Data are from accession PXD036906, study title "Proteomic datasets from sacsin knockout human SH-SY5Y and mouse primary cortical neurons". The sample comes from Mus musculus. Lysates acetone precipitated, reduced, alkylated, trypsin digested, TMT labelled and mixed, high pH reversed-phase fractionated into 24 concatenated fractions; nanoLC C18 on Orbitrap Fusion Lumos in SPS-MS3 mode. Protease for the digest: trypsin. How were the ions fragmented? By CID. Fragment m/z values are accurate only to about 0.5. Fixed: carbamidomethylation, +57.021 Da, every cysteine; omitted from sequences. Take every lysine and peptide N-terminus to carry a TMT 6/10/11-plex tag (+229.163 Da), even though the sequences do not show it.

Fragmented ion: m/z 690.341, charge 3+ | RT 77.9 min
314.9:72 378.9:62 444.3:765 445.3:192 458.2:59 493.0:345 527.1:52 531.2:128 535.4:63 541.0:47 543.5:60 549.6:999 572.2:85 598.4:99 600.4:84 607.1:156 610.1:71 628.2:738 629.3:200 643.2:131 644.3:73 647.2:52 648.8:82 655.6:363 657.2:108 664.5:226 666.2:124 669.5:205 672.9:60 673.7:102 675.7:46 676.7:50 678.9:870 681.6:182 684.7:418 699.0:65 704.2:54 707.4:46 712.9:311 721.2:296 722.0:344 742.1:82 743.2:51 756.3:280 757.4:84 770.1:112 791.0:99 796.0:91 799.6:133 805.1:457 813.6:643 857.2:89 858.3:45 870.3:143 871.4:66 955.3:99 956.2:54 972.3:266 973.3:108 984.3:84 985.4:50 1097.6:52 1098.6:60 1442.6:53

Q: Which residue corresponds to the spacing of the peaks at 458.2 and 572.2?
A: A residue mass of 114.0, that of asparagine (N), matches the observed gap of 114.0.

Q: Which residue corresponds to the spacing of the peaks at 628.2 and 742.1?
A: Taking the difference yields 113.9, in agreement with asparagine (N), residue mass 114.0.

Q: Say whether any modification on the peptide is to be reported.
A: None.

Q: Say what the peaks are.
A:
444.3 → y4
531.2 → y5 +S
628.2 → y6 +P
314.9 → y6²⁺
742.1 → y7 +N
857.2 → y8 +D
972.3 → y9 +D
543.5 → y10²⁺ +L
600.4 → y11²⁺ +N
657.2 → y12²⁺ +N
458.2 → b2 +VE
572.2 → b3 +N
643.2 → b4 +A
756.3 → b5 +L
870.3 → b6 +N
984.3 → b7 +N
493.0 → b7²⁺
1097.6 → b8 +L
549.6 → b8²⁺
607.1 → b9²⁺ +D
664.5 → b10²⁺ +D
721.2 → b11²⁺ +N
770.1 → b12²⁺ +P
813.6 → b13²⁺ +S
610.1 → y6-H2O
955.3 → y9-NH3
655.6 → b10-H2O²⁺
684.7 → precursor-H2O³⁺
445.3 → y4 iso1
629.3 → y6 iso1
644.3 → b4 iso1
743.2 → y7 iso1
757.4 → b5 iso1
858.3 → y8 iso1
871.4 → b6 iso1
956.2 → y9-NH3 iso1
973.3 → y9 iso1
985.4 → b7 iso1

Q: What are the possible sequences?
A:
1. VENALNNLDDNPSPGDR: 0.99

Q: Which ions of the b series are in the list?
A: b2, b3, b4, b5, b6, b7, b8, b9, b10, b11, b12 and b13.

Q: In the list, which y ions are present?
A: y4, y5, y6, y7, y8, y9, y10, y11 and y12.

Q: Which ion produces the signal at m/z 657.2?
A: The signal at m/z 657.2 is annotated y12²⁺: the last 12 residues (NNLDDNPSPGDR), charge 2+.